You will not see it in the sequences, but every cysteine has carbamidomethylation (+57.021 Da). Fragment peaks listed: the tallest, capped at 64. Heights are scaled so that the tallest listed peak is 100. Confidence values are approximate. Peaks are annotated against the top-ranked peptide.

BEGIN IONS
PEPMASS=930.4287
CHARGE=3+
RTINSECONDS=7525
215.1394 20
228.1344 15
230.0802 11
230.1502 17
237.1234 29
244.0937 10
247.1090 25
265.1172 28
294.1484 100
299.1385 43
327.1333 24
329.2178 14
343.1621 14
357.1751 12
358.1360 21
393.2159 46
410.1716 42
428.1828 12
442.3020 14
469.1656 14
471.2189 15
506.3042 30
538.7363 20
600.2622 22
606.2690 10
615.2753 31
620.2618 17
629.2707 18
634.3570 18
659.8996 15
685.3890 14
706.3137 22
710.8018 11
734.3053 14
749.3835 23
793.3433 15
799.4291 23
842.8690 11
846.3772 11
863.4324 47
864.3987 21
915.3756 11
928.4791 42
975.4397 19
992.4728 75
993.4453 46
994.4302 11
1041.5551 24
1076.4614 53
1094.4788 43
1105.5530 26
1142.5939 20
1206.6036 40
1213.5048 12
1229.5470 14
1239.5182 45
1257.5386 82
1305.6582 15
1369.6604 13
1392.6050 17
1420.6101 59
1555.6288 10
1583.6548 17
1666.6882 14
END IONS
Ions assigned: internal TI at 215.1394; b2 at 228.1344; y2-CH4SO at 230.1502; internal TY-CO at 237.1234; internal EN at 244.0937; internal VM[Oxidation] at 247.1090; internal TY at 265.1172; y2 at 294.1484; internal YY-CO at 299.1385; internal YY at 327.1333; y3-CH4SO at 329.2178; b3 at 343.1621; internal IEN at 357.1751; internal NDQ at 358.1360; y3 at 393.2159; internal TYY-H2O at 410.1716; internal TYY at 428.1828; y4-CH4SO at 442.3020; internal NDQL at 471.2189; y4 at 506.3042; b10-H2O 2+ at 538.7363; b11-H2O 2+ at 620.2618; b11 2+ at 629.2707; y5 at 634.3570; y6-CH4SO at 685.3890; b6 at 706.3137; b12 2+ at 710.8018; y6 at 749.3835; b7 at 793.3433; y7-CH4SO at 799.4291; b14 2+ at 842.8690; b8-H2O at 846.3772; y7 at 863.4324; b8 at 864.3987; y8-CH4SO at 928.4791; y8-NH3 at 975.4397; y8 at 992.4728; b9 at 993.4453; y9-CH4SO at 1041.5551; b10-H2O at 1076.4614; b10 at 1094.4788; y9 at 1105.5530; y10 at 1206.6036; a11 at 1229.5470; b11-H2O at 1239.5182; b11 at 1257.5386; y11 at 1369.6604; a12 at 1392.6050; b12 at 1420.6101; b13 at 1583.6548; b14-H2O at 1666.6882
Assignment: LNDPEHSAETYYYTIENDQLVM[Oxidation]K
P(correct): 99%
Calculated mass: 2788.2538 Da | Error: +3.8 ppm | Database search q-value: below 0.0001 | Protein: Fatty acid-binding protein homolog 3 (lbp-3, Q20222) | Residues: 124-146 | Precursor neutral mass: 2788.264 Da

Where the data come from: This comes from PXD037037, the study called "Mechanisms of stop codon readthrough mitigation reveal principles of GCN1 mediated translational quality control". Species in the dataset: Caenorhabditis elegans and Homo sapiens. The study examines how metazoan cells clear proteins made by stop codon readthrough into the 3′UTR, involving the BAG6 chaperone complex and the ribosome collision sensor GCN1. Proteomics covers affinity pull-downs (GFP-Trap interactome and mRNA pull-down of a YFP reporter) from C. elegans and samples from human HEK293 cells. The proteins underwent trypsin digestion. Measured on Q Exactive HF (HCD).